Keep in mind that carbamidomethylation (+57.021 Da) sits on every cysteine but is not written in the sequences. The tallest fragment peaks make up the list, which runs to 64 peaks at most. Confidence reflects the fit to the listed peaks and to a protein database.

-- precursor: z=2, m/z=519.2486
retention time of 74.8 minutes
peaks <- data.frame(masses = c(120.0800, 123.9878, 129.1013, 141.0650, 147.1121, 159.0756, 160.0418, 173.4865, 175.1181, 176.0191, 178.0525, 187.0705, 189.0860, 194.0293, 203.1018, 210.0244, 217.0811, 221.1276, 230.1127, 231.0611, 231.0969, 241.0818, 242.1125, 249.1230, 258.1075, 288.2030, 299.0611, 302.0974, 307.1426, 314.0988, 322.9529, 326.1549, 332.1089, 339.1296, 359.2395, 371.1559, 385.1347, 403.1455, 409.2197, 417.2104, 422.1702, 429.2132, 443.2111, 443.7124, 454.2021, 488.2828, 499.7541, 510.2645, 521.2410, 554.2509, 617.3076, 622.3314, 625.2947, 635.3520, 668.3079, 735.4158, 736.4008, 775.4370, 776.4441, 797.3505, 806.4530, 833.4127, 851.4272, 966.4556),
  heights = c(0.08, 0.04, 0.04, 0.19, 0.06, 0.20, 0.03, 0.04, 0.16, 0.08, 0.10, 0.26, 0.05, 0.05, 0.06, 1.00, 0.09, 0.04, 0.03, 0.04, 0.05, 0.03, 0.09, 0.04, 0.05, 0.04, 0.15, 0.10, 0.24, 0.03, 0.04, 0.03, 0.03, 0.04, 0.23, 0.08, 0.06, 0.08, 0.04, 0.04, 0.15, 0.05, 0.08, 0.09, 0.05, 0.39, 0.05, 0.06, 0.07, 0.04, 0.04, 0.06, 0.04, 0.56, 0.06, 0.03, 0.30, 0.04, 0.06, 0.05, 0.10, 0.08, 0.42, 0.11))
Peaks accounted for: 175.12 y1 +R, 288.20 y2 +L, 359.24 y3 +A, 488.28 y4 +E, 635.35 y5 +F, 736.40 y6 +T, 851.43 y7 +D, 966.46 y8 +D, 187.07 b2 +AD, 302.10 b3 +D, 403.15 b4 +T, 833.41 y7-H2O, 417.21 y7-H2O(2+), 385.13 b4-H2O, 159.08 a2, 189.09 DT-CO internal, 217.08 DT internal, 221.13 TF-CO internal, 231.06 DD internal, 249.12 TF internal, 314.10 DDT-H2O internal, 332.11 DDT internal, 120.08 imm. F
Assignment: ADDTFEALR
P(correct): 99%
Modifications: none | Formula: C44H68N12O17 | Bond coverage: 8 of 8 | Protein: Elongin-B (Elob, P62869) | Observed mass: 1036.483 Da | Order not fixed by the main ion series: none

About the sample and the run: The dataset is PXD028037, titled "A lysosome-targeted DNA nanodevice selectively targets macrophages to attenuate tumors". Source species: Mus musculus. Cleaved with trypsin. For these measurements the instrument was Orbitrap Fusion Lumos and fragmentation was done by HCD.